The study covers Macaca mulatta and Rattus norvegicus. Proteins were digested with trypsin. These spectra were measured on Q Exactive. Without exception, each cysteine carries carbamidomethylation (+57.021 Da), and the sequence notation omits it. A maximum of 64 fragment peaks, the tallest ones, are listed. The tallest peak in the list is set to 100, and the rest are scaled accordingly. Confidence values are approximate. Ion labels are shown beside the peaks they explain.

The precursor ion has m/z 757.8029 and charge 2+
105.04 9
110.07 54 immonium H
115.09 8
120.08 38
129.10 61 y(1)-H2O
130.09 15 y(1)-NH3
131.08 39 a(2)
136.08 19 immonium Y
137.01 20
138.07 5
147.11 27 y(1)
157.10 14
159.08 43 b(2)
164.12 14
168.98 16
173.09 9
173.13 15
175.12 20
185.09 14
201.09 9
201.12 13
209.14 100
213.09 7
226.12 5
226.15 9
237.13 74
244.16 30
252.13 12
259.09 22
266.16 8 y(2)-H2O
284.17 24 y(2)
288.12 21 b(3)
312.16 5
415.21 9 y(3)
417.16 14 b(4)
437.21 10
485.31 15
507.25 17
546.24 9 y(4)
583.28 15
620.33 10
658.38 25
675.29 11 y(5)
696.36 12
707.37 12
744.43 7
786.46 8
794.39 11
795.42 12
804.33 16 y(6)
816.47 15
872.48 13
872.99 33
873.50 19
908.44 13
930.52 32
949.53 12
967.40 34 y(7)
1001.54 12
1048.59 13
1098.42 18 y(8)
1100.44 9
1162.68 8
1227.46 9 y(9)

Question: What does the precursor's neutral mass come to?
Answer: A neutral mass of 1513.591 Da follows from (m/z − 1.00728) × 2.

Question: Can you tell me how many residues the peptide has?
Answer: Residue count: 12.

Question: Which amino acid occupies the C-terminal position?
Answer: Lysine, i.e. K.

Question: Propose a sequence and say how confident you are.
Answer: SAEEMYEEMMHK (confidence 99%)

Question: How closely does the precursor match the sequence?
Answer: Error in ppm: +1.7 (calculated m/z 757.8016).